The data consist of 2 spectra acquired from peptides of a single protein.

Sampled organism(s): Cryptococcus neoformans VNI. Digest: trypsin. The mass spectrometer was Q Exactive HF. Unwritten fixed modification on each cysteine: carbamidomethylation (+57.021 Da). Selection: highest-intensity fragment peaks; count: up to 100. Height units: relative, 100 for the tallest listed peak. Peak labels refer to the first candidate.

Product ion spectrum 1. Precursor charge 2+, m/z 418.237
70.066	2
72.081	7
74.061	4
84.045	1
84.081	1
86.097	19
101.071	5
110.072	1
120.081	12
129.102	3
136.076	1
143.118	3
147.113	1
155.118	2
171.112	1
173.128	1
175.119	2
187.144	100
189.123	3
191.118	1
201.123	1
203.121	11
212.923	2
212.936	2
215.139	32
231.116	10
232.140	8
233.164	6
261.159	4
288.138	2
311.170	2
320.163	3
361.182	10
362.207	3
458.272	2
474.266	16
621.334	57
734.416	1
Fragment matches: 175.119 -> y1 +R, 232.140 -> y2 +G, 361.182 -> y3 +E, 474.266 -> y4 +L, 621.334 -> y5 +F, 311.170 -> y5++, 734.416 -> y6 +L, 215.139 -> b2 +TL, 362.207 -> b3 +F, 74.061 -> a1, 187.144 -> a2, 233.164 -> internal-LF-CO, 261.159 -> internal-LF, 84.045 -> imm(E-H2O), 86.097 -> imm(L/I), 120.081 -> imm(F)
Proposed peptides:
1. TLFLEGR	confident

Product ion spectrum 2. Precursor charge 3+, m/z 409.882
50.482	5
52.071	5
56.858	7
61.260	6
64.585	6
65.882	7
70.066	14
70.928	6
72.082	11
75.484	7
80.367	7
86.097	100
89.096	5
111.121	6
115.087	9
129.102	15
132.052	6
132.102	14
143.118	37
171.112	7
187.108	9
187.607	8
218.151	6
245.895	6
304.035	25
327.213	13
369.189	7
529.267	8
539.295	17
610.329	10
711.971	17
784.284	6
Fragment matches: 132.102 -> y1 +L, 529.267 -> y9++, 171.112 -> b2 +GL, 327.213 -> b3 +R, 539.295 -> b5 +PD, 610.329 -> b6 +A, 143.118 -> a2, 369.189 -> internal-RPD, 70.066 -> imm(P), 86.097 -> imm(L/I)
Proposed peptides:
1. GLRPDANKDEL	confident

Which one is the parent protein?
Ketol-acid reductoisomerase, mitochondrial (CNAG_05725, J9VP67).

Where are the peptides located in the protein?
TLFLEGR (207-213), GLRPDANKDEL (391-401).

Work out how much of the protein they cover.
The coverage comes to 18 of 401 residues, or 4%.